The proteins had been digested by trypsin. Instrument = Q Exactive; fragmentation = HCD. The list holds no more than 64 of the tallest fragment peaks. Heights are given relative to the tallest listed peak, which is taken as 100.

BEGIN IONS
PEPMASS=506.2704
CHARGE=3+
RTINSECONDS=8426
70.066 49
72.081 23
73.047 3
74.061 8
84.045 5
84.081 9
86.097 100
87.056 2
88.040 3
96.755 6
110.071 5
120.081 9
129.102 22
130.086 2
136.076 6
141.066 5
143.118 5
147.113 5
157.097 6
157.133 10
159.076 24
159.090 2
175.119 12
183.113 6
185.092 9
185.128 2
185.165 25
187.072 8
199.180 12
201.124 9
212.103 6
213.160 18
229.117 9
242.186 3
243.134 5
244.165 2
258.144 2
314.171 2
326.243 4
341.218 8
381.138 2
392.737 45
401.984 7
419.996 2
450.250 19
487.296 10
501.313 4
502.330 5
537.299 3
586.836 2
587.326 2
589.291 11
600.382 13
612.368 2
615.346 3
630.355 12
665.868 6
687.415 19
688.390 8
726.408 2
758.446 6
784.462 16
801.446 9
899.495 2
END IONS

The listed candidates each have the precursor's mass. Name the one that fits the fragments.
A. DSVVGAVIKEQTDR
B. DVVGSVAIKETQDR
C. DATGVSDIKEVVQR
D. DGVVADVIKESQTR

Final answer: C, DATGVSDIKEVVQR.

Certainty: 99%
Assigned peaks:
72.081 imm. V
74.061 imm. T
84.045 imm. E-H2O
84.081 imm. K-NH3
86.097 imm. L/I
88.040 a1
159.076 a2
175.119 y1
187.072 b2
258.144 int. TGV
501.313 y4
537.299 y9^2
586.836 y10^2
615.346 y11^2
630.355 y5
665.868 y12^2
758.446 y6